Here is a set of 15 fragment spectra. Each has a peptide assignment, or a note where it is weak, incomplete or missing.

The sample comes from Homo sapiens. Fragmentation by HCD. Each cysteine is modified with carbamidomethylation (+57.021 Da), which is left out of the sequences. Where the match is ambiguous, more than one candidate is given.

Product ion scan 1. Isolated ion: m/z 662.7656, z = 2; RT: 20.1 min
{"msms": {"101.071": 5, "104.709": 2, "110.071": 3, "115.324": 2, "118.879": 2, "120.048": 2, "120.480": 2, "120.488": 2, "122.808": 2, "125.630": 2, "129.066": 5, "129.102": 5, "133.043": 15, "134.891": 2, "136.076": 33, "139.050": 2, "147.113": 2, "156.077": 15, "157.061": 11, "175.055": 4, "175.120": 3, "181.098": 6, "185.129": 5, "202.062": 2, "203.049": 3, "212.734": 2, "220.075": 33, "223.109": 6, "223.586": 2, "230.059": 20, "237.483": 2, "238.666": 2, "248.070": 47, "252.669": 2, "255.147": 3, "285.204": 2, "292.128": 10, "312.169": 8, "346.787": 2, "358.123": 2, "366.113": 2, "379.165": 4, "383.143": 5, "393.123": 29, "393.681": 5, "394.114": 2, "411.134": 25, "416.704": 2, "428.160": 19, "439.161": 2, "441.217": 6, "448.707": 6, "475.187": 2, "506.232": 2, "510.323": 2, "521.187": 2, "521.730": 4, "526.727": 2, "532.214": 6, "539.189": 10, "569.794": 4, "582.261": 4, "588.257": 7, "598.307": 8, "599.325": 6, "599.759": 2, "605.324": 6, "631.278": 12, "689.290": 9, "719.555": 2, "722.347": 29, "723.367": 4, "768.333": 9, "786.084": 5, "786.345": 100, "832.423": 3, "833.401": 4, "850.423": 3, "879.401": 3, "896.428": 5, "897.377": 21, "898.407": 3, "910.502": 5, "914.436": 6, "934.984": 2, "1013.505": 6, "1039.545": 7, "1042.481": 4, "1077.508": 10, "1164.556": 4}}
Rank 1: CSYQPTM[+15.9949]EGVH
Reliability: confident, 99%
Precursor error: -4.3 ppm
Precursor neutral mass: 1323.517 Da
Explained peaks: 101.071 is imm. Q | 110.071 is imm. H | 133.043 is a1 | 136.076 is imm. Y | 156.077 is y1 | 220.075 is a2 | 230.059 is b2-H2O | 248.070 is b2 | 255.147 is y2 | 292.128 is YQ internal | 312.169 is y3 | 379.165 is SYQ internal | 383.143 is a3 | 393.123 is b3-H2O | 393.681 is y7²⁺ | 411.134 is b3 | 441.217 is y4 | 448.707 is y8-H2O²⁺ | 475.187 is PTM[+15.9949]E internal | 521.187 is b4-H2O | 539.189 is b4 | 631.278 is PTM[+15.9949]EGV internal | 689.290 is y6 | 722.347 is y7-CH4SO | 768.333 is y7-H2O | 786.345 is y7 | 897.377 is y8-NH3

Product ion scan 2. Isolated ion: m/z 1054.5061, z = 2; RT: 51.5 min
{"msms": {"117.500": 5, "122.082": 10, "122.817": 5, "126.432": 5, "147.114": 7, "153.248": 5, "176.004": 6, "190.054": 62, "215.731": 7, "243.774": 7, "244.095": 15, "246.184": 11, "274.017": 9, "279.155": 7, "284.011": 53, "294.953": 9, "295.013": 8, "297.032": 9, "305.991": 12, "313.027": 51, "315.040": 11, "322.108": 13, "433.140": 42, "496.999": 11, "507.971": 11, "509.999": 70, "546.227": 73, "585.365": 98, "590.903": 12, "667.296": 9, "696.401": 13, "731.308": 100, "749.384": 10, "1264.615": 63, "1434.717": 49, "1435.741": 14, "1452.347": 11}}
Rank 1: [+42.0106]-M[+15.9949]DQLQGLGSDYEQPLEVK
Reliability: confident, 99%
Precursor error: +9.3 ppm
Precursor neutral mass: 2106.998 Da
Explained peaks: 147.114 is y1 | 190.054 is b1 | 244.095 is DQ internal | 246.184 is y2 | 433.140 is b3 | 546.227 is b4 | 585.365 is y5 | 696.401 is y6-NH3 | 731.308 is b6 | 1264.615 is y11 | 1434.717 is y13

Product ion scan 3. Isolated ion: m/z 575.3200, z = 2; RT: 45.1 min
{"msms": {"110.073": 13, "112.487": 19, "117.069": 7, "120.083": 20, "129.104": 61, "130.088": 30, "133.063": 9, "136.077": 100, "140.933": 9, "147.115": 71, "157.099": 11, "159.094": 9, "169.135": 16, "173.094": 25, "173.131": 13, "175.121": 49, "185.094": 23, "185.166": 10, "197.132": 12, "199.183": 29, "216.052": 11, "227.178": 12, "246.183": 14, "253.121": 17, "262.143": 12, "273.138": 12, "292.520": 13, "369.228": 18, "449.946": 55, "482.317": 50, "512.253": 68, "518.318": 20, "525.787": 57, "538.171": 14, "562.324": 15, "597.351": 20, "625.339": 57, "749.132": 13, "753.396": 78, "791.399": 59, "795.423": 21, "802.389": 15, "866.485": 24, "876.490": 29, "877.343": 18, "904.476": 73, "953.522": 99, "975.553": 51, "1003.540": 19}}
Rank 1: VPSIQIYSSR
Reliability: confident, 99%
Precursor error: +5.6 ppm
Precursor neutral mass: 1148.625 Da
Explained peaks: 136.077 is imm. Y | 169.135 is a2 | 175.121 is y1 | 197.132 is b2 | 512.253 is y4 | 525.787 is y9²⁺ | 625.339 is y5 | 753.396 is y6 | 866.485 is y7 | 953.522 is y8

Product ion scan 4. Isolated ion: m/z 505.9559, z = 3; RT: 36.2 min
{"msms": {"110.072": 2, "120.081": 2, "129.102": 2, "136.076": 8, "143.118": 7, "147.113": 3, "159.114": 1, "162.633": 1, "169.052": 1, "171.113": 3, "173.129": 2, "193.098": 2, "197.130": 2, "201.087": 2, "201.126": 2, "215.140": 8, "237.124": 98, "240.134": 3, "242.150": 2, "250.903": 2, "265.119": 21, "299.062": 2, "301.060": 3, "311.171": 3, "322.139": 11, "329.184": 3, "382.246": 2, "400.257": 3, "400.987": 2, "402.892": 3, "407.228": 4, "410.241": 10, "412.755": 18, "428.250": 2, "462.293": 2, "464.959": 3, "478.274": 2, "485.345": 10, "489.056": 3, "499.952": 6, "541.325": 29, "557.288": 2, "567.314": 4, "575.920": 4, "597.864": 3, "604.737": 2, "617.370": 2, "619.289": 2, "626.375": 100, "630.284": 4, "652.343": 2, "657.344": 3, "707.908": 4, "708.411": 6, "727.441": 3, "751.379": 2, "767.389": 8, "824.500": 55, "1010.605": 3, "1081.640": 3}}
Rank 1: TYGIASVPNQPLKK
Reliability: confident, 99%
Precursor error: +0.1 ppm
Precursor neutral mass: 1514.846 Da
Explained peaks: 129.102 is y1-H2O | 136.076 is imm. Y | 143.118 is GI-CO internal | 147.113 is y1 | 171.113 is GI internal | 197.130 is VP internal | 237.124 is a2 | 242.150 is GIA internal | 265.119 is b2 | 311.171 is VPN internal | 322.139 is b3 | 329.184 is GIAS internal | 412.755 is y7²⁺ | 462.293 is y8²⁺ | 485.345 is y4 | 499.952 is prec-H2O³⁺ | 541.325 is y10²⁺ | 597.864 is y11²⁺ | 617.370 is y12-H2O²⁺ | 626.375 is y12²⁺ | 707.908 is y13²⁺ | 708.411 is y13²⁺+i | 727.441 is y6 | 824.500 is y7 | 1010.605 is y9 | 1081.640 is y10

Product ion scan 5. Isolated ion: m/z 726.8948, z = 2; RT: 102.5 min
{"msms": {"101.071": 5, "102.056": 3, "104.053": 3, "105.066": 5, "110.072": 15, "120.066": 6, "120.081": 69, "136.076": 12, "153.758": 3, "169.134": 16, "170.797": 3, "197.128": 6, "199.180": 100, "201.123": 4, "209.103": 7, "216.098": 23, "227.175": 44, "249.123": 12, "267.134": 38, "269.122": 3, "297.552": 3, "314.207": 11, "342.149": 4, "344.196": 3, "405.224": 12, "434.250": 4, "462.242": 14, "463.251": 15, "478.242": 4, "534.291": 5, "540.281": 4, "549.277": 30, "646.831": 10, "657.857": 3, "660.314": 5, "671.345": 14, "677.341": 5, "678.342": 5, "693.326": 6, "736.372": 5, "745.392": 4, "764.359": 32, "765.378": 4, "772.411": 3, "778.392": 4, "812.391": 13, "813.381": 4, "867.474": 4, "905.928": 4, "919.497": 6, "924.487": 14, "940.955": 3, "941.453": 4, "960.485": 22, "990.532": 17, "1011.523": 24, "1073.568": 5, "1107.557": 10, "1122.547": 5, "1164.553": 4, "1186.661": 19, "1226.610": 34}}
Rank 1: LLSQSGPVHAPVFT
Reliability: confident, 99%
Precursor error: -1.5 ppm
Precursor neutral mass: 1451.775 Da
Explained peaks: 101.071 is imm. Q | 102.056 is y1-H2O | 110.072 is imm. H | 120.066 is y1 | 120.081 is imm. F | 169.134 is PV-CO internal | 197.128 is PV internal | 199.180 is a2 | 201.123 is LS internal | 209.103 is HA internal | 216.098 is SQ internal | 227.175 is b2 | 249.123 is y2-H2O | 267.134 is y2 | 314.207 is b3 | 344.196 is PVF internal | 405.224 is PVHA internal | 463.251 is y4 | 534.291 is y5 | 671.345 is y6 | 867.474 is y8 | 919.497 is b9 | 924.487 is y9 | 990.532 is b10 | 1011.523 is y10 | 1122.547 is y11-NH3 | 1186.661 is b12 | 1226.610 is y12

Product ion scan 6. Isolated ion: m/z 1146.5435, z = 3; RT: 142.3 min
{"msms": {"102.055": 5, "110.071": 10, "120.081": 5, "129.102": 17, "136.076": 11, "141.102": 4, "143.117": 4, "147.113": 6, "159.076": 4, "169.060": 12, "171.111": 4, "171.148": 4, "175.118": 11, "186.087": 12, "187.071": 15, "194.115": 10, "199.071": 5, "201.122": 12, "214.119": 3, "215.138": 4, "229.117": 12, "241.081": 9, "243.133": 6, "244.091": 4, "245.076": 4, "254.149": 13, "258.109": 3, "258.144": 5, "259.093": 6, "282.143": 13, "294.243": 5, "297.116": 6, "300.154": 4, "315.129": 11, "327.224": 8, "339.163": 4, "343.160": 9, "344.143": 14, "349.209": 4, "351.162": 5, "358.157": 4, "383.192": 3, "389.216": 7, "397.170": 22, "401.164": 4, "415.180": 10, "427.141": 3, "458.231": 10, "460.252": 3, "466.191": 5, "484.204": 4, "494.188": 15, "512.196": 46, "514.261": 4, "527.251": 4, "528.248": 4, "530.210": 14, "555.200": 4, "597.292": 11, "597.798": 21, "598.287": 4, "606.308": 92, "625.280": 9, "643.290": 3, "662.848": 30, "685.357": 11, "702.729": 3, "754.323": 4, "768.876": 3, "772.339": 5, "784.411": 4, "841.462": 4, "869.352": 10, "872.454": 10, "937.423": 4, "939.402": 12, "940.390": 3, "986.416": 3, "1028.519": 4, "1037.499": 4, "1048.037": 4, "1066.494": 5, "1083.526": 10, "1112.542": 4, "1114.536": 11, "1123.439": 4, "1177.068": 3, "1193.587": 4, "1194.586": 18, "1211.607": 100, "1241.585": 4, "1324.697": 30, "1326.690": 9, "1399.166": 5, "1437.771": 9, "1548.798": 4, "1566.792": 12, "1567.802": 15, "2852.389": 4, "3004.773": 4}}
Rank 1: EGLDDLENAEEEGQENVEILPSGERPQANQK
Reliability: confident, 99%
Precursor error: +6.4 ppm
Precursor neutral mass: 3436.609 Da
Explained peaks: 102.055 is a1 | 129.102 is y1-H2O | 143.117 is GL-CO internal | 147.113 is y1 | 159.076 is a2 | 169.060 is b2-H2O | 171.111 is GL internal | 186.087 is NA internal | 187.071 is b2 | 201.122 is LD-CO internal | 214.119 is NV internal | 215.138 is LE-CO internal | 229.117 is LD internal | 241.081 is EE-H2O internal | 243.133 is LE internal | 244.091 is EN internal | 258.109 is QE internal | 258.144 is y2-NH3 | 259.093 is EE internal | 282.143 is b3-H2O | 297.116 is ENA-H2O internal | 300.154 is b3 | 315.129 is ENA internal | 343.160 is ENV internal | 344.143 is LDD internal | 358.157 is DLE internal | 389.216 is y3 | 397.170 is b4-H2O | 401.164 is GLDD internal | 415.180 is b4 | 460.252 is y4 | 512.196 is b5-H2O | 514.261 is y9²⁺ | 530.210 is b5 | 597.798 is y11-NH3²⁺ | 606.308 is y11²⁺ | 625.280 is b6-H2O | 643.290 is b6 | 662.848 is y12²⁺ | 685.357 is y6 | 754.323 is b7-H2O | 772.339 is b7 | 841.462 is y7 | 869.352 is b8-NH3 | 939.402 is b9-H2O | 940.390 is b9-NH3 | 1193.587 is y11-H2O | 1194.586 is y11-NH3 | 1211.607 is y11 | 1324.697 is y12 | 1437.771 is y13 | 1548.798 is y14-H2O

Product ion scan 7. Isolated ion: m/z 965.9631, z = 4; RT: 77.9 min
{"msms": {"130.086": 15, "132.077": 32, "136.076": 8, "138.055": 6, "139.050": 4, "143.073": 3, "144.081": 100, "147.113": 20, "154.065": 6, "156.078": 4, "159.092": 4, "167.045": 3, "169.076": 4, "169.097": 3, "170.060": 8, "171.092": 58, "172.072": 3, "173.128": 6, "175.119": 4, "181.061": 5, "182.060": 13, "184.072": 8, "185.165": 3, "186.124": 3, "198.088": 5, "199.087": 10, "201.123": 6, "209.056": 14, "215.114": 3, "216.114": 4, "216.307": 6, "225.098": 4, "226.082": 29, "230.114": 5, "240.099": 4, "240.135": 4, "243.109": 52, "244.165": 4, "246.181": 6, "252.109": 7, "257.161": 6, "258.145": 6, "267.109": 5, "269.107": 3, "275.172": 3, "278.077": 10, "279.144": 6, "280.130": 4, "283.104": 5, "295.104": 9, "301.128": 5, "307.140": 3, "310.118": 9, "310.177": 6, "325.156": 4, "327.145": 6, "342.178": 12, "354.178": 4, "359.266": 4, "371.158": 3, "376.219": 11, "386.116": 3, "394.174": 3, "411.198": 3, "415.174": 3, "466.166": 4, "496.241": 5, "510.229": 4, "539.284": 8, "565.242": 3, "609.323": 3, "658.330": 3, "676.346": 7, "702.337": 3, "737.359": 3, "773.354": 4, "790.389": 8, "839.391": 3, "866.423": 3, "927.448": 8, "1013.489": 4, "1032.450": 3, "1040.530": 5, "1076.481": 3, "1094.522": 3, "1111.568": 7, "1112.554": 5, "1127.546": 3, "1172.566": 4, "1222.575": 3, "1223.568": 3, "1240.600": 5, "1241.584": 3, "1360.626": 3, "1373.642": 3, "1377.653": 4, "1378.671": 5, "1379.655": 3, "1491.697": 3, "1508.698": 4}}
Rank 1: SRLTVDKSRWQEGNVFSCSVM[+15.9949]HEALHNHYTQK
Reliability: probable, 90%
Precursor error: -1.0 ppm
Precursor neutral mass: 3859.823 Da
Explained peaks: 130.086 is y1-NH3 | 136.076 is imm. Y | 147.113 is y1 | 159.092 is imm. W | 257.161 is y2-H2O | 258.145 is y2-NH3 | 275.172 is y2 | 376.219 is y3 | 539.284 is y4 | 658.330 is y5-H2O | 676.346 is y5 | 773.354 is y19³⁺ | 790.389 is y6 | 927.448 is y7 | 1040.530 is y8 | 1111.568 is y9 | 1223.568 is y10-NH3 | 1240.600 is y10 | 1360.626 is y11-NH3 | 1377.653 is y11

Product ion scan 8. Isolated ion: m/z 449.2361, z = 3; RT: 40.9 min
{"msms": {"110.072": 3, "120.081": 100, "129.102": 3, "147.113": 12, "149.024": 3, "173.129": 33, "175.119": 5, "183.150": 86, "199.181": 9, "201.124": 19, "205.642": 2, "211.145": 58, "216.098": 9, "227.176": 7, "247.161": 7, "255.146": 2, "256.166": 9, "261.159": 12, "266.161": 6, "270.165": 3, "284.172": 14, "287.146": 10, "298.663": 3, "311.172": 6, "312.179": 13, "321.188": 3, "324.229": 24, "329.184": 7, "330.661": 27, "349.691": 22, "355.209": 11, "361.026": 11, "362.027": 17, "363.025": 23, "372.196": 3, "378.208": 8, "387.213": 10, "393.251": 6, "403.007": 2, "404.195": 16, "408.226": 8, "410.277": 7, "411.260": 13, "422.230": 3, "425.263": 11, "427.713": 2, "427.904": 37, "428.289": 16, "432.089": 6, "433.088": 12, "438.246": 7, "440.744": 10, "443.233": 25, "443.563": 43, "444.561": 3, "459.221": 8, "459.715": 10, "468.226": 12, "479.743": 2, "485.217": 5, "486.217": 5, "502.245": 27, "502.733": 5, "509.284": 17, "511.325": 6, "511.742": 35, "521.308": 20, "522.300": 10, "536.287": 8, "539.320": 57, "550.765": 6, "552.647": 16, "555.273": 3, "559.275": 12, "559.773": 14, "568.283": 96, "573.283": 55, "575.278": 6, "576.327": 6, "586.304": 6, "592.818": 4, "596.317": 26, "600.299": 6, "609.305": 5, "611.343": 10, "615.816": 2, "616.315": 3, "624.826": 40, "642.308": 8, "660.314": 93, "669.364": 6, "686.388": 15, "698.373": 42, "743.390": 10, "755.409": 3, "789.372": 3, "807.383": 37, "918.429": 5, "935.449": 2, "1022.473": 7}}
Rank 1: PLLSQFSAM[+15.9949]AHK
Reliability: confident, 99%
Precursor error: +0.3 ppm
Precursor neutral mass: 1344.686 Da
Explained peaks: 110.072 is imm. H | 120.081 is imm. F | 129.102 is y1-H2O | 147.113 is y1 | 173.129 is LS-CO internal | 183.150 is a2 | 199.181 is LL-CO internal | 201.124 is LS internal | 211.145 is b2 | 216.098 is SQ internal | 227.176 is LL internal | 255.146 is y5-CH4SO²⁺ | 266.161 is y2-H2O | 284.172 is y2 | 287.146 is y5²⁺ | 298.663 is y6-CH4SO²⁺ | 311.172 is LSQ-H2O internal | 324.229 is b3 | 329.184 is LSQ internal | 330.661 is y6²⁺ | 355.209 is y3 | 372.196 is y7-CH4SO²⁺ | 393.251 is b4-H2O | 404.195 is y7²⁺ | 411.260 is b4 | 427.904 is prec-CH4SO³⁺ | 438.246 is y4-CH4SO | 443.233 is prec-H2O³⁺ | 443.563 is prec-NH3³⁺ | 459.221 is y8-H2O²⁺ | 459.715 is y8-NH3²⁺ | 468.226 is y8²⁺ | 479.743 is y9-CH4SO²⁺ | 485.217 is y4-NH3 | 502.245 is y4 | 502.733 is y9-H2O²⁺ | 509.284 is y5-CH4SO | 511.325 is a5 | 511.742 is y9²⁺ | 521.308 is b5-H2O | 536.287 is y10-CH4SO²⁺ | 539.320 is b5 | 559.275 is y10-H2O²⁺ | 559.773 is y10-NH3²⁺ | 568.283 is y10²⁺ | 573.283 is y5 | 596.317 is y6-CH4SO | 600.299 is b11²⁺ | 615.816 is y11-H2O²⁺ | 616.315 is y11-NH3²⁺ | 624.826 is y11²⁺ | 642.308 is y6-H2O | 660.314 is y6 | 669.364 is b6-NH3 | 686.388 is b6 | 743.390 is y7-CH4SO | 755.409 is b7-H2O | 789.372 is y7-H2O | 807.383 is y7 | 935.449 is y8 | 1022.473 is y9

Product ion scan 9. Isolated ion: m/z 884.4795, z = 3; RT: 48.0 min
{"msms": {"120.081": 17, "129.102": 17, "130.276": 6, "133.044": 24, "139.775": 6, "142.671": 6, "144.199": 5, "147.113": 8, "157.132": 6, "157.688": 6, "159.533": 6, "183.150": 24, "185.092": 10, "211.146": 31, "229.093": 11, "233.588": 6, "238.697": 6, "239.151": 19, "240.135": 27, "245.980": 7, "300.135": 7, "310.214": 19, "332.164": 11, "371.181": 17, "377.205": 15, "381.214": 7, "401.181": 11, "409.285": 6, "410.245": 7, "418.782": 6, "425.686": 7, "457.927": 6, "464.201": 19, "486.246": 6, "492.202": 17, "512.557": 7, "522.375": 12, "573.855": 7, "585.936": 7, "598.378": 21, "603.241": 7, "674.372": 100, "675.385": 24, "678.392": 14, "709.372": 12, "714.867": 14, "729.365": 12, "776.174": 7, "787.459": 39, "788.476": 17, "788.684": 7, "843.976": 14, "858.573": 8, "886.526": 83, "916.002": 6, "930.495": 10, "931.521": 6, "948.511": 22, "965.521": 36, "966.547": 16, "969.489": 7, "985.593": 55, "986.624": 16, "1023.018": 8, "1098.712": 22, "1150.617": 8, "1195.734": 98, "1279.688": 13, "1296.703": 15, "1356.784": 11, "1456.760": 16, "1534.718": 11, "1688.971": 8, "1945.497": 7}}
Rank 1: QKPIAQNNAPSFCPLVVLPSLTEK
Reliability: probable, 90%
Precursor error: +0.5 ppm
Precursor neutral mass: 2650.417 Da
Explained peaks: 120.081 is b2-H2O²⁺ | 129.102 is y1-H2O | 133.044 is imm. C(cam) | 147.113 is y1 | 183.150 is PI-CO internal | 185.092 is PS internal | 211.146 is PI internal | 229.093 is NN internal | 239.151 is b2-H2O | 240.135 is b2-NH3 | 310.214 is PLV internal | 332.164 is PSF internal | 377.205 is y3 | 409.285 is PLVV internal | 598.378 is y11²⁺ | 674.372 is y6 | 678.392 is y12²⁺ | 787.459 is y7 | 843.976 is y15²⁺ | 886.526 is y8 | 965.521 is b9 | 985.593 is y9 | 1195.734 is y11

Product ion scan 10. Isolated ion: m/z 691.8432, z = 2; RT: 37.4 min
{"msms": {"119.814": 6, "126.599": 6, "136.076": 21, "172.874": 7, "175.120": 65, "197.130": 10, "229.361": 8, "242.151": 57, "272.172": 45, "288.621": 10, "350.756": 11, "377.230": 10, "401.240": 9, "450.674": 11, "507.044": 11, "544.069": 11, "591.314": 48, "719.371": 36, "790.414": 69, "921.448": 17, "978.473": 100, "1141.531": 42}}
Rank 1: GAIYGMAQTTVDR
Reliability: confident, 99%
Precursor error: +4.2 ppm
Precursor neutral mass: 1381.672 Da
Explained peaks: 136.076 is imm. Y | 175.120 is y1 | 242.151 is b3 | 591.314 is y5 | 719.371 is y6 | 790.414 is y7 | 921.448 is y8 | 978.473 is y9 | 1141.531 is y10

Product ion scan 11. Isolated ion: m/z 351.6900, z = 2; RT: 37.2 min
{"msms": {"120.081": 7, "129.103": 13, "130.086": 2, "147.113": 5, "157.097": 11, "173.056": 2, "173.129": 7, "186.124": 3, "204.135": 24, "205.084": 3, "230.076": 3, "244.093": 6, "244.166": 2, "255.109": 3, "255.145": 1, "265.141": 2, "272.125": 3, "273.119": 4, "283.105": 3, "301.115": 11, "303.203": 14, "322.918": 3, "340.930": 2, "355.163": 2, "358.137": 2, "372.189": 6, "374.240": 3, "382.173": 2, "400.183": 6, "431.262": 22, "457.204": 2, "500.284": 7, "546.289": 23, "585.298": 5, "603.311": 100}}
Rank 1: VGDGAVGK
Reliability: probable, 90%
Precursor error: -7.6 ppm
Precursor neutral mass: 701.365 Da
Explained peaks: 129.103 is a2 | 130.086 is y1-NH3 | 147.113 is y1 | 157.097 is b2 | 173.056 is GD internal | 186.124 is y2-H2O | 204.135 is y2 | 230.076 is GDG internal | 244.093 is DGA internal | 272.125 is b3 | 301.115 is GDGA internal | 303.203 is y3 | 372.189 is a5 | 374.240 is y4 | 382.173 is b5-H2O | 400.183 is b5 | 431.262 is y5 | 546.289 is y6 | 585.298 is y7-H2O | 603.311 is y7

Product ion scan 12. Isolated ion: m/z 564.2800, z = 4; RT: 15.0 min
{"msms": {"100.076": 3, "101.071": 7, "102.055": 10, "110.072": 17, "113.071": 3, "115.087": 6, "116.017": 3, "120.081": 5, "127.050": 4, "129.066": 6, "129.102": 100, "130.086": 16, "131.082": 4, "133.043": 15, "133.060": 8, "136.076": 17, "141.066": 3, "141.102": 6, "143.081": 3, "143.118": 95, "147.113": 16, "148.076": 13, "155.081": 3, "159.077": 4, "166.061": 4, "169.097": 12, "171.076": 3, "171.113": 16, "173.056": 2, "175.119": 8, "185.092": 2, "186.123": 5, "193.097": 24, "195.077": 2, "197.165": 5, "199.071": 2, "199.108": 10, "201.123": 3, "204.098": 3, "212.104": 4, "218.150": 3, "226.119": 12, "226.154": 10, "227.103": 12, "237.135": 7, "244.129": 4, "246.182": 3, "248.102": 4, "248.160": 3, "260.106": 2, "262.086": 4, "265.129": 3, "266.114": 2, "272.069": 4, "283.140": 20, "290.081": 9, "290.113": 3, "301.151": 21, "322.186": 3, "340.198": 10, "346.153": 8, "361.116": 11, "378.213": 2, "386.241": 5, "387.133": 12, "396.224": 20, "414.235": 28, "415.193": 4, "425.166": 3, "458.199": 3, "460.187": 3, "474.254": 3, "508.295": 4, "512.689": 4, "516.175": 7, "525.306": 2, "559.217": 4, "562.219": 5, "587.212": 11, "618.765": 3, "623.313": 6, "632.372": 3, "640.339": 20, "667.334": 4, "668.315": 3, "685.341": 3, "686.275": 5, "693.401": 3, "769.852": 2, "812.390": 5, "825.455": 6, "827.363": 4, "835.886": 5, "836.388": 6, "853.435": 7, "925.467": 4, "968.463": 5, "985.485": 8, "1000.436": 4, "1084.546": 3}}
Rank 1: AVGDKLPECEAVCGKPKNPAN
Reliability: confident, 99%
Precursor error: +1.2 ppm
Precursor neutral mass: 2253.091 Da
Explained peaks: 102.055 is imm. E | 133.043 is imm. C(cam) | 133.060 is y1 | 143.118 is a2 | 171.113 is b2 | 204.098 is y2 | 283.140 is y3-H2O | 301.151 is y3 | 340.198 is PKN internal | 346.153 is CGK internal | 361.116 is CEA internal | 387.133 is PEC internal | 414.235 is GDKL internal | 415.193 is y4 | 460.187 is CEAV internal | 516.175 is PECE internal | 587.212 is PECEA internal | 623.313 is y6-NH3 | 640.339 is y6 | 825.455 is y8 | 827.363 is y15-NH3²⁺ | 835.886 is y15²⁺ | 836.388 is y15²⁺+i | 968.463 is y9-NH3 | 985.485 is y9 | 1084.546 is y10

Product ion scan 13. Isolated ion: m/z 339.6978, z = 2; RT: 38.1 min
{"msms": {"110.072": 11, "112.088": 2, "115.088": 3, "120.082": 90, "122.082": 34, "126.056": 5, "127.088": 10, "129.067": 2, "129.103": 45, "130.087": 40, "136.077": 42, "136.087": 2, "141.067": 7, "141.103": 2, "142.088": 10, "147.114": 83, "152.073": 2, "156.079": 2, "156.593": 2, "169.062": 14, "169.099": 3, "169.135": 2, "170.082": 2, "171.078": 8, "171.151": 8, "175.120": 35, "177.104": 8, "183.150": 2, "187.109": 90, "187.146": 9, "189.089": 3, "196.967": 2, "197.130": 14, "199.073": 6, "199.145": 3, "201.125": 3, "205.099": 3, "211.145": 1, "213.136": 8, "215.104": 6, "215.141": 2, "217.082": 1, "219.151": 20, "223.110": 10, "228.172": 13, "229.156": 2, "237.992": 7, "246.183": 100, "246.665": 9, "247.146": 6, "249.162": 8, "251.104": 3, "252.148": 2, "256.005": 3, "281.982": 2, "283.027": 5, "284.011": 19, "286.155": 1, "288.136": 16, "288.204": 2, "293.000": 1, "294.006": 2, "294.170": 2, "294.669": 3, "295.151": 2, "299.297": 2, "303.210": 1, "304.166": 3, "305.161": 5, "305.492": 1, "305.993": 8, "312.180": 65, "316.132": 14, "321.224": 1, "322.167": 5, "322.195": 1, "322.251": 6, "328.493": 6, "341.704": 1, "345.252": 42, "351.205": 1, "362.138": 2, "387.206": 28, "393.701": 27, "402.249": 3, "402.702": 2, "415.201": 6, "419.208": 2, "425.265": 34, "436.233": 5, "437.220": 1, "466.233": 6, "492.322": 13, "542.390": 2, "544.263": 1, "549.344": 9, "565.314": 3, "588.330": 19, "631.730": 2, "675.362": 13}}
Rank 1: EGFVVK
Reliability: confident, 99%
Precursor error: +9.2 ppm
Precursor neutral mass: 677.381 Da
Explained peaks: 120.082 is imm. F | 129.103 is y1-H2O | 130.087 is y1-NH3 | 147.114 is y1 | 169.062 is b2-H2O | 228.172 is y2-H2O | 229.156 is y2-NH3 | 246.183 is y2 | 246.665 is y4²⁺ | 304.166 is GFV internal | 316.132 is b3-H2O | 345.252 is y3 | 415.201 is b4-H2O | 492.322 is y4 | 549.344 is y5

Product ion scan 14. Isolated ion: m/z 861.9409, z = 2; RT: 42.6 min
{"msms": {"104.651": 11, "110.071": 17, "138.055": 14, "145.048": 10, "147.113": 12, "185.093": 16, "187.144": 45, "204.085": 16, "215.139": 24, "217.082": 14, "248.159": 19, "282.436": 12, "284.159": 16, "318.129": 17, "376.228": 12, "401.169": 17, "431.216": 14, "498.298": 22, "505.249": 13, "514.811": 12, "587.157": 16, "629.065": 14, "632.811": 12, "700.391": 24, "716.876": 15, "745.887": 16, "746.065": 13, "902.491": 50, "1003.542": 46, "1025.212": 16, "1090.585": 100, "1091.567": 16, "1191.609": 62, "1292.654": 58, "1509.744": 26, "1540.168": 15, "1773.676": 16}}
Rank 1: ITSETTSTTTTTHITK
Reliability: confident, 99%
Precursor error: -0.6 ppm
Precursor neutral mass: 1721.867 Da
Explained peaks: 110.071 is imm. H | 147.113 is y1 | 187.144 is a2 | 215.139 is b2 | 217.082 is SE internal | 248.159 is y2 | 284.159 is b3-H2O | 318.129 is TSE internal | 431.216 is b4 | 498.298 is y4 | 700.391 is y6 | 902.491 is y8 | 1003.542 is y9 | 1090.585 is y10 | 1191.609 is y11 | 1292.654 is y12

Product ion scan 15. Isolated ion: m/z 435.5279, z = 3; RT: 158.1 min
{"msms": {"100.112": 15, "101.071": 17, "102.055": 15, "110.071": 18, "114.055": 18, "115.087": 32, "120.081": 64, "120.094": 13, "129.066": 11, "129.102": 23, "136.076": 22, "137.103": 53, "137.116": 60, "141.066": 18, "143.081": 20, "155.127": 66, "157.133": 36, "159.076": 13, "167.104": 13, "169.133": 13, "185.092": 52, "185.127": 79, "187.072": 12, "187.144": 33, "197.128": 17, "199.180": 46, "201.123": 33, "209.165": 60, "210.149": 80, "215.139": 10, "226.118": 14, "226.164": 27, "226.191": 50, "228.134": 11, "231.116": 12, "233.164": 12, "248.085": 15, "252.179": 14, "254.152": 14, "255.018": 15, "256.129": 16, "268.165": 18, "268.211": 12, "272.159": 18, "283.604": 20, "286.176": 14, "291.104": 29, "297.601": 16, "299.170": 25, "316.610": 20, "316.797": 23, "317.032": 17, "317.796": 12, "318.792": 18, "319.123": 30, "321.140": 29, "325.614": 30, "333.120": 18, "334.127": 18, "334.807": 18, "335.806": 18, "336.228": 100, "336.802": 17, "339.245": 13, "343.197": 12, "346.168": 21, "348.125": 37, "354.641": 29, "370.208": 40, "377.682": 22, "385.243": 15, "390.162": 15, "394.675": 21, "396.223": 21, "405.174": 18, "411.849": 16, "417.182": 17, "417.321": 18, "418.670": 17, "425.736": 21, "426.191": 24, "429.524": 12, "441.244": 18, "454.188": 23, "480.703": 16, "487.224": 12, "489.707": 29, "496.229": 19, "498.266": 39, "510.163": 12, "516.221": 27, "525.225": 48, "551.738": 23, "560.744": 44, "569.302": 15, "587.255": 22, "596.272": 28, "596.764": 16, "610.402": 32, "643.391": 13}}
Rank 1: [+42.0106]-AAAAAAGAADDAEST
Reliability: possible, 60%
Precursor neutral mass: 1303.562 Da
Explained peaks: 102.055 is y1-H2O | 114.055 is b1 | 185.092 is b2 | 228.134 is a3 | 256.129 is b3 | 429.524 is prec-H2O³⁺